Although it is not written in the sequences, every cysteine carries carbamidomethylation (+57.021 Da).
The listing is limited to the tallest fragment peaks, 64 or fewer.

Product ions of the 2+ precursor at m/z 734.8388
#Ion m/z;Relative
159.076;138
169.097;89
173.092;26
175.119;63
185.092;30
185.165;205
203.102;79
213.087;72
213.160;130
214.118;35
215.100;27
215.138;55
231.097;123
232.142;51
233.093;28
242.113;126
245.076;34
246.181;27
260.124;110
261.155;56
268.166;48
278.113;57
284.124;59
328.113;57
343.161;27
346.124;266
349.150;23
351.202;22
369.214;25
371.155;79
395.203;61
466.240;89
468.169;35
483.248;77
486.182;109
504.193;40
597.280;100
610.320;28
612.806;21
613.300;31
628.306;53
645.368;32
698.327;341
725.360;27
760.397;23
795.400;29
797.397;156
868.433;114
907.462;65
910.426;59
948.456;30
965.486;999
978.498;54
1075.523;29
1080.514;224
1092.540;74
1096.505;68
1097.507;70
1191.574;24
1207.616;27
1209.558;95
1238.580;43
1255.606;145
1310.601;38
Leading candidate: SATEDPAVTMAYGR - almost certain, 99%
Modifications: none
Theoretical neutral mass: 1467.6664 Da
Mass error: -2.3 ppm
Matched intensity: 71%
Protein's organism: Ruegeria pomeroyi
Precursor neutral mass: 1467.663 Da
Order taken from the database: S1-A2
Peak annotations: 159.076 b2 | 169.097 internal PA | 173.092 internal AT | 175.119 y1 | 185.092 internal DP-28 | 203.102 internal TE-28 | 213.087 internal DP | 231.097 internal TE | 232.142 y2 | 233.093 internal TM | 242.113 b3-18 | 245.076 internal ED | 260.124 b3 | 268.166 internal PAV | 284.124 internal DPA | 328.113 internal TED-18 | 346.124 internal TED | 369.214 internal PAVT | 371.155 b4-18 | 395.203 y3 | 466.240 y4 | 483.248 y9^2 | 486.182 b5-18 | 504.193 b5 | 597.280 y5 | 698.327 y6 | 797.397 y7 | 868.433 y8 | 948.456 y9-17 | 965.486 y9 | 1080.514 y10 | 1209.558 y11 | 1310.601 y12
Likely interfering peptide: IVYNAFDRVENK, charge 2, m/z 734.38; its peaks: 213.160 b2 | 261.155 y2 | 645.368 y5 | 760.397 y6 | 907.462 y7 | 978.498 y8 | 1092.540 y9 | 1207.616 b10 | 1255.606 y10

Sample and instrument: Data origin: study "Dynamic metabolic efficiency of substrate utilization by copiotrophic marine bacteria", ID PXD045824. Organisms in this study: Alteromonas macleodii and Ruegeria pomeroyi DSS-3. Sample conditions: strain: DSS-3; material: cells; medium: glucose + acetate. Proteolytic enzyme: trypsin. The data come from Orbitrap Fusion.